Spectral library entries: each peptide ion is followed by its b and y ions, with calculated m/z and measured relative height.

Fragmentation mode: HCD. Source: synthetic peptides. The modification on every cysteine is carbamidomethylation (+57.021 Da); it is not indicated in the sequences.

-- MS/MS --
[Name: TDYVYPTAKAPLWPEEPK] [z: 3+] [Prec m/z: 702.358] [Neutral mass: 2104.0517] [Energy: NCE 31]
m/z|RelativeIntensity|ion
380.15|100|b3
732.40|85|y13++
599.30|81|y5
995.52|71|y8
244.17|68|y2
217.08|65|b2
813.93|51|y14++
1066.56|30|y9
479.21|24|b4
785.38|22|y6
945.00|15|y16++
863.46|11|y15++
1194.65|11|y10
633.35|10|y11++
147.11|8|y1
498.26|8|y8++
300.16|7|y5++
597.83|7|y10++
683.87|7|y12++
1463.79|6|y13
502.25|5|y4
1265.69|5|y11
373.21|4|y3
642.28|4|b5
898.47|4|y7
1110.55|2|b10
1366.74|1|y12

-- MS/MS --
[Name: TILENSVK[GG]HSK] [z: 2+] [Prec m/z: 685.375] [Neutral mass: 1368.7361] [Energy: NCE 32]
m/z|RelativeIntensity|ion
215.14|100|b2
1155.61|99|y9
913.48|70|y7
1042.53|66|y8
578.31|57|y9++
613.34|33|y4
371.20|32|y3
799.44|27|y6
328.22|19|b3
521.77|16|y8++
712.41|16|y5
234.14|15|y2
457.25|12|y7++
634.85|6|y10++
147.11|5|y1
1136.61|3|b9
571.31|2|b5

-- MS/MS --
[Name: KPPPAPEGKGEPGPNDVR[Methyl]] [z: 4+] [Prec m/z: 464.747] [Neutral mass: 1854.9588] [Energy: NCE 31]
m/z|RelativeIntensity|ion
288.20|100|y2
491.30|64|b5
307.67|56|y5++
323.21|53|b3
517.27|47|y4
621.83|43|b13++
614.33|41|y5
768.40|39|y7
544.79|31|b11++
683.34|31|y13++
455.90|27|y13+++
226.15|25|b2
403.23|22|y3
671.35|16|y6
384.70|14|y7++
570.29|13|y11++
189.13|12|y1
954.46|12|y9
210.63|10|b4++
634.82|9|y12++
420.26|6|b4
544.28|6|y16+++
774.41|4|b8
541.78|3|y10++
717.39|3|b7
897.44|3|y8
294.68|2|b6++
576.63|1|y17+++
864.44|1|y17++

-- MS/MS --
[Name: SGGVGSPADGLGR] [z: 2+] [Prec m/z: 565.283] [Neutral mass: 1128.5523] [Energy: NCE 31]
m/z|RelativeIntensity|ion
829.42|100|y9
685.36|91|y7
202.08|32|b3
772.39|23|y8
402.25|22|y4
301.15|13|b4
343.19|10|y7++
145.06|6|b2
517.27|5|y5
588.31|5|y6
232.14|4|y2
358.17|4|b5
445.20|4|b6
175.12|3|y1
386.70|3|y8++
928.48|3|y10
985.51|2|y11
464.75|1|y10++

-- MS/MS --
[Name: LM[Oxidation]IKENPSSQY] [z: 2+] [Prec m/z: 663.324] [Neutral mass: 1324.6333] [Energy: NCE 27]
m/z|RelativeIntensity|ion
745.39|100|b6
261.13|94|b2
572.79|92|b10++
581.26|84|y5
1016.51|74|b9
929.48|69|b8
310.14|65|y2
1065.52|63|y9
465.24|55|b8++
397.17|33|y3
508.76|33|b9++
952.44|33|y8
374.21|26|b3
182.08|21|y1
421.73|15|b7++
1144.57|14|b10
842.44|13|b7
695.30|10|y6
502.31|6|b4
484.20|5|y4
606.78|5|y10++
1212.56|5|y10
824.34|3|y7
373.20|2|b6++
533.26|2|y9++

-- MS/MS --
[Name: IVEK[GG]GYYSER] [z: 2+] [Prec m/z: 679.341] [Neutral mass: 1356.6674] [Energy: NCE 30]
m/z|RelativeIntensity|ion
774.34|100|y6
1145.52|84|y8
1016.48|41|y7
213.16|32|b2
622.80|28|y9++
554.26|24|y4
573.26|24|y8++
391.19|20|y3
508.74|19|y7++
717.32|14|y5
1244.59|12|y9
175.12|9|y1
584.34|8|b4
342.20|6|b3
304.16|4|y2
804.43|2|b6
967.49|2|b7

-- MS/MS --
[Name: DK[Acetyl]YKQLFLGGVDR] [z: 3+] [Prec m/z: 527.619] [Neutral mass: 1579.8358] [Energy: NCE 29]
m/z|RelativeIntensity|ion
503.26|100|y5
616.34|49|y6
818.44|27|b6
705.36|18|b5
965.51|17|b7
446.24|14|y4
763.41|13|y7
286.14|11|b2
175.12|10|y1
449.20|6|b3
308.67|5|y6++
409.72|5|b6++
577.30|5|b4
483.26|4|b7++
648.36|4|y11++
290.15|3|y2
353.18|3|b5++
389.21|3|y3
876.49|3|y8
566.83|2|y10++
1004.55|1|y9

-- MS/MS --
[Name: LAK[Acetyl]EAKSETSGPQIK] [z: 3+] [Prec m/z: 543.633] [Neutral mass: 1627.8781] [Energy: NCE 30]
m/z|RelativeIntensity|ion
722.89|100|y13++
758.40|86|y14++
637.83|31|y12++
629.36|23|y6
730.41|20|y7
185.13|18|b2
946.48|17|y9
355.23|16|b3
147.11|13|y1
573.31|13|y11++
537.79|12|y10++
542.33|12|y5
260.20|9|y2
485.31|8|y4
544.29|6|b10++
555.31|6|b5
859.45|6|y8
1145.62|4|y11
243.16|2|y4++
450.25|2|b8++
484.28|2|b4
572.80|2|b11++
685.35|2|b13++
770.44|2|b7
899.48|2|b8
271.67|1|y5++
365.71|1|y7++
1144.58|1|b11
1274.66|1|y12

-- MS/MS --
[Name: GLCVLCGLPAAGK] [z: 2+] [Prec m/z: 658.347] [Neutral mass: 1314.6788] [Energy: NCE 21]
m/z|RelativeIntensity|ion
443.26|100|y5
773.40|95|y8
886.48|91|y9
573.29|69|y11++
543.30|58|b5
331.14|55|b3
613.37|53|y7
873.43|45|b8
430.21|42|b4
985.55|37|y10
204.13|31|y2
703.33|23|b6
1112.56|16|b11
275.17|13|y3
556.35|9|y6
760.35|9|b7
1145.58|9|y11
1041.52|6|b10
171.11|5|b2
147.11|3|y1
346.21|3|y4
629.84|2|y12++
970.48|2|b9
1169.58|2|b12
443.74|1|y9++

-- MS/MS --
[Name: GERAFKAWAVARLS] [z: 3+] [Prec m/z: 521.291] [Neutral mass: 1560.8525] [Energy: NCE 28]
m/z|RelativeIntensity|ion
616.38|100|y6
545.34|69|y5
473.75|39|b8++
380.71|38|b7++
446.27|35|y4
689.37|35|b6
760.41|32|b7
802.46|29|y7
509.27|23|b9++
561.28|23|b5
401.73|16|y7++
106.05|15|y1
345.19|9|b6++
558.80|9|b10++
873.49|9|y8
672.37|6|b12++
728.91|5|b13++
375.24|4|y3
219.13|3|y2
501.30|3|y9++
187.07|2|b2
343.17|2|b3
414.21|2|b4
437.25|2|y8++
610.35|2|y11++
688.40|2|y12++

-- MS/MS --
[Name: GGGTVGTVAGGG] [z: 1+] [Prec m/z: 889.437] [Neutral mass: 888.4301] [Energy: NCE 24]
m/z|RelativeIntensity|ion
629.33|100|b8
700.36|84|b9
518.26|80|y7
757.38|38|b10
617.33|31|y8
530.26|29|b7
814.41|27|b11
372.19|18|b5
461.24|18|y6
261.12|11|y4
360.19|11|y5
775.39|9|y10
429.21|7|b6
273.12|4|b4
718.37|4|y9